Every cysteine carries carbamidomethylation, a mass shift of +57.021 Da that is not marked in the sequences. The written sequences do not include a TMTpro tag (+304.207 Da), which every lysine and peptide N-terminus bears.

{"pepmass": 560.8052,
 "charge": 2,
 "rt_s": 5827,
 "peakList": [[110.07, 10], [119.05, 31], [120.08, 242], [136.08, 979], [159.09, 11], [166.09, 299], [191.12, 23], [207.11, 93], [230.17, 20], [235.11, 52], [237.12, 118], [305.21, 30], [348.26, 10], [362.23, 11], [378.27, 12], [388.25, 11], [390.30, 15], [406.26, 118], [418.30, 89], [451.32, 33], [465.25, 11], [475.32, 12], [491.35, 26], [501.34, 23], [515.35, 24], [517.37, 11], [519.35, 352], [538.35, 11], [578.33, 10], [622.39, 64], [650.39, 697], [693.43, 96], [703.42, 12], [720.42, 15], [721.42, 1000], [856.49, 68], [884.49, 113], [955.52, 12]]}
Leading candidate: TLMAYAF [99%]
Monoisotopic mass: 1119.5959 Da | Mass error: -0.1 ppm | Bond coverage: 6 of 6 | Organism: Rattus norvegicus | Cleavage: one end was not made by the enzyme | Residues whose order the peaks leave open: none
Fragment ions: 120.08 is imm. F | 136.08 is imm. Y | 166.09 is y1 | 207.11 is int AY-CO | 235.11 is int AY | 237.12 is y2 | 305.21 is tag ion | 378.27 is a1 | 406.26 is b1 | 491.35 is a2 | 501.34 is b2-H2O | 519.35 is b2 | 622.39 is a3 | 650.39 is b3 | 693.43 is a4 | 703.42 is b4-H2O | 721.42 is b4 | 856.49 is a5 | 884.49 is b5 | 955.52 is b6

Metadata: The material is from Rattus norvegicus. Sample details: material: hippocampus; time: young adult (8 weeks old at start); tmt mix: ethanol gavage and water gavage rats; fraction: 12. Digestion protease: trypsin. Data were collected on Q Exactive HF.